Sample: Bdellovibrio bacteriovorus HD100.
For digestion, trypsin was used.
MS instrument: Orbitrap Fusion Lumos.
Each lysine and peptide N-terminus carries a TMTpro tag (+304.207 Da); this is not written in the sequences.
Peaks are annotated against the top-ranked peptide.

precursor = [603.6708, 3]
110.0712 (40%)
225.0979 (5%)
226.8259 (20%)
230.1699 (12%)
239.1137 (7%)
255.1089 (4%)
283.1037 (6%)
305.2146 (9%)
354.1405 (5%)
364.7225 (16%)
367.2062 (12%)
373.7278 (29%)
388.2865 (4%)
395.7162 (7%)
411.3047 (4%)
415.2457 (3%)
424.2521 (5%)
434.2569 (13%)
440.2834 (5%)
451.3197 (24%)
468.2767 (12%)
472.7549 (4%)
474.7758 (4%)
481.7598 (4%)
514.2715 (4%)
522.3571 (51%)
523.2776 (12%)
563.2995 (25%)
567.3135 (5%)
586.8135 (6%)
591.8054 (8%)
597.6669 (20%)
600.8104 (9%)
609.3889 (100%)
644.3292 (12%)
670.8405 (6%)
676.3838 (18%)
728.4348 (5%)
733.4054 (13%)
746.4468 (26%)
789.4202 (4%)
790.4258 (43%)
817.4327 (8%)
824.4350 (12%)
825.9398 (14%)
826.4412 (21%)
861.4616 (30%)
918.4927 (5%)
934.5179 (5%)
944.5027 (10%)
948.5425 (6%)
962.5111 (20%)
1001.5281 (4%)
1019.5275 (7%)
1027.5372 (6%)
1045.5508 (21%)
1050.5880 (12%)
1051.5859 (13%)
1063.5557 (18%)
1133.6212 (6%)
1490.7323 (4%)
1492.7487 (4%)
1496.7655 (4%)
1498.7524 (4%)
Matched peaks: 451.3197 [y1]; 522.3571 [y2]; 609.3889 [y3]; 746.4468 [y4]; 373.7278 [y4++]; 424.2521 [y5++]; 948.5425 [y6]; 474.7758 [y6++]; 1133.6212 [y9]; 567.3135 [y9++]; 434.2569 [b1]; 563.2995 [b2]; 676.3838 [b3]; 733.4054 [b4]; 790.4258 [b5]; 861.4616 [b6]; 962.5111 [b7]; 1063.5557 [b8]; 600.8104 [b9++]; 644.3292 [b10++]; 728.4348 [y4-H2O]; 364.7225 [y4-H2O++]; 415.2457 [y5-H2O++]; 944.5027 [b7-H2O]; 1045.5508 [b8-H2O]; 591.8054 [b9-H2O++]; 670.8405 [b11-H2O++]; 934.5179 [a7]; 597.6669 [p-H2O+++]; 225.0979 [int HS]; 239.1137 [int TH]; 110.0712 [imm. H]; 305.2146 [intact tag]
First choice: EELGGATTHSAK
Confidence in the match: confident, 99%
PTMs: only the fixed ones | Theoretical neutral mass: 1807.9925 Da | Precursor error: -1.1 ppm | Bonds covered: 11 of 11 | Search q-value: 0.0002 | Source protein: Propionyl-CoA carboxylase beta chain (pccB, Q6MGR4) | Position in protein: 217-228 | Protein's organism: Bdellovibrio bacteriovorus | Order not shown by the fragments: none